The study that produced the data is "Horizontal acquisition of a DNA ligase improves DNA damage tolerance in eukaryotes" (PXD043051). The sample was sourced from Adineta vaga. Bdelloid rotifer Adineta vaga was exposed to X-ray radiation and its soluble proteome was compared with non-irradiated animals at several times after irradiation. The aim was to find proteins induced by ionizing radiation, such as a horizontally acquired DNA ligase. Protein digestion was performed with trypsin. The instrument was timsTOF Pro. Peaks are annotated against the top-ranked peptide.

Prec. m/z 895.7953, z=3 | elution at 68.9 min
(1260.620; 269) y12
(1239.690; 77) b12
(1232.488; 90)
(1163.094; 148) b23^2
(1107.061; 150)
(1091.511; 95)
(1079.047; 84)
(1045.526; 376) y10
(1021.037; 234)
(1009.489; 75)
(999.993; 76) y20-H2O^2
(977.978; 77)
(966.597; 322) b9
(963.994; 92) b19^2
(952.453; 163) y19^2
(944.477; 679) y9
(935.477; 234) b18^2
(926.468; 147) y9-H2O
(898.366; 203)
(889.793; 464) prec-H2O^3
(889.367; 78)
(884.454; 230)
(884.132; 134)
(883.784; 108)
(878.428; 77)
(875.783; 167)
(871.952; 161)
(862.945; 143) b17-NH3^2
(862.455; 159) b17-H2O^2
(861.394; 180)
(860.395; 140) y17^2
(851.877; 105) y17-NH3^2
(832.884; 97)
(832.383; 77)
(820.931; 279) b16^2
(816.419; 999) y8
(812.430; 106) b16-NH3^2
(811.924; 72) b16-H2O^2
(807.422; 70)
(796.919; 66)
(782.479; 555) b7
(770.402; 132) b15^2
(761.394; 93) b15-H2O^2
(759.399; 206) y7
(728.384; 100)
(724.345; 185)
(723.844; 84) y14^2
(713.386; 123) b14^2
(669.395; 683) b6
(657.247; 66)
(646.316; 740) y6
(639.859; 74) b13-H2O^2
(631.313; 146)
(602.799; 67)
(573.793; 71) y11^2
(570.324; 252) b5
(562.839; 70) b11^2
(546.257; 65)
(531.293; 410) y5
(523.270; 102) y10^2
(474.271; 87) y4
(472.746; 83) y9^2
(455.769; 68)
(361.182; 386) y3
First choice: VDK(+57.02)GLVLLAGTDGENTTQGLDGLGER (prob. 65%)